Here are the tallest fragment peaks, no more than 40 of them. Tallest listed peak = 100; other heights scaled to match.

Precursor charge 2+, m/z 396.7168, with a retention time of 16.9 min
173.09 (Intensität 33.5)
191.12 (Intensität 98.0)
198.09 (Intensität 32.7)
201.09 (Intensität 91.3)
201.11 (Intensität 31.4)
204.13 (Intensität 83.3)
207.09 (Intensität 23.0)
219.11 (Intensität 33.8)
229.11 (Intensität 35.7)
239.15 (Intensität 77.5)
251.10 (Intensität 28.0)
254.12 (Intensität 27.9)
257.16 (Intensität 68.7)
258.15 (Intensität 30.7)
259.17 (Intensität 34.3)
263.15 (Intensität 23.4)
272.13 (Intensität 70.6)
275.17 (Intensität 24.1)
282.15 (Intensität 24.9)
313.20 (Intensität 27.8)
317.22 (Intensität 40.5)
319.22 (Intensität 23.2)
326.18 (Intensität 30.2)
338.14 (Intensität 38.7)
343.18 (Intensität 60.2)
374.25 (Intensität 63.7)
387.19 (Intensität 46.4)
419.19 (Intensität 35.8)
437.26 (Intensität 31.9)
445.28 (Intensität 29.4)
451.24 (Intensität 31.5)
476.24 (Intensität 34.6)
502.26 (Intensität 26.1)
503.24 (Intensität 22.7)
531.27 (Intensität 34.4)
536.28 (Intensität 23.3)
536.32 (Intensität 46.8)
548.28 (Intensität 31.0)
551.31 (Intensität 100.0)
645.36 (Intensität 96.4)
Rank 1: FAEAVQK [99%]
Formula: C36H57N9O11
Calculated monoisotopic mass: 791.4178 Da
Intensity explained: 28%
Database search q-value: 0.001
Taxon: Rattus norvegicus
Cleavage: one end was not made by the enzyme
Fragment matches:
a_2	191.12
b_2	219.11
y_2-18	257.16
y_2-17	258.15
y_2	275.17
y_3	374.25
b_4	419.19
y_4	445.28
y_6	645.36

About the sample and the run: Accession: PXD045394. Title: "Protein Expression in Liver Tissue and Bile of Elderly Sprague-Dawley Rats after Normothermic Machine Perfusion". Taxon: Rattus norvegicus. Conditions of this sample: strain: Sprague-Dawley; material: liver tissue. The digesting enzyme was trypsin. MS used: impact II.